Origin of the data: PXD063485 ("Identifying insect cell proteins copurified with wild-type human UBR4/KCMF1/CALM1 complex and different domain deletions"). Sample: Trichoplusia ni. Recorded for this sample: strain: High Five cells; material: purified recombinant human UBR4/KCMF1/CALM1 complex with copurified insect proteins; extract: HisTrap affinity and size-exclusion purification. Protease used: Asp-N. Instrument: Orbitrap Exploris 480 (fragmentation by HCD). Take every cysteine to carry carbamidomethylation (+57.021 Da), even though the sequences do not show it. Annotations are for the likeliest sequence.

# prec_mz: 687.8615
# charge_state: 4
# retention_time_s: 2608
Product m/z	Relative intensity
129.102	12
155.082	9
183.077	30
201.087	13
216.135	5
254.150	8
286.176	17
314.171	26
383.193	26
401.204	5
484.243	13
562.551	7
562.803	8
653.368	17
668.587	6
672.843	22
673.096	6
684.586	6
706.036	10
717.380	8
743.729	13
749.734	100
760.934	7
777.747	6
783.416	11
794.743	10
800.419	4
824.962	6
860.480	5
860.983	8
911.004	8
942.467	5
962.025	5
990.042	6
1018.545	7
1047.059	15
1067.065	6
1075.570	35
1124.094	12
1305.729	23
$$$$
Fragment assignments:
mz,ion
1305.729,y11
653.368,y11++
760.934,y13++ +SK
824.962,y14++ +Q
860.480,y15++ +A
911.004,y16++ +T
990.042,y18++ +GT
1018.545,y19++ +G
1047.059,y20++ +G
1075.570,y21++ +G
717.380,y21+++
1124.094,y22++ +P
749.734,y22+++
783.416,y23+++ +T
201.087,b2 +[+42.0106]-SA
314.171,b3 +L
401.204,b4 +S
1067.065,y21-NH3++
183.077,b2-H2O
383.193,b4-H2O
484.243,b5-H2O
286.176,a3
155.082,int PG
216.135,int SK
860.983,y15++ iso1
ID: [+42.0106]-SALSTPGGGGTTAQSKPTSGKQRYQKL
Match confidence: 0.99
PTMs: acetylation on the N-terminus; Molecular formula: C116H194N36O41; Calculated monoisotopic mass: 2747.4202 Da; Precursor error: -1.2 ppm; Matched intensity: 77%; Bond coverage: 13 of 26; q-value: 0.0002; Protein: Protein PRRC2C-like (LOC113493000, A0A7E5VE28); Position in protein: 2-28; Precursor neutral mass: 2747.417 Da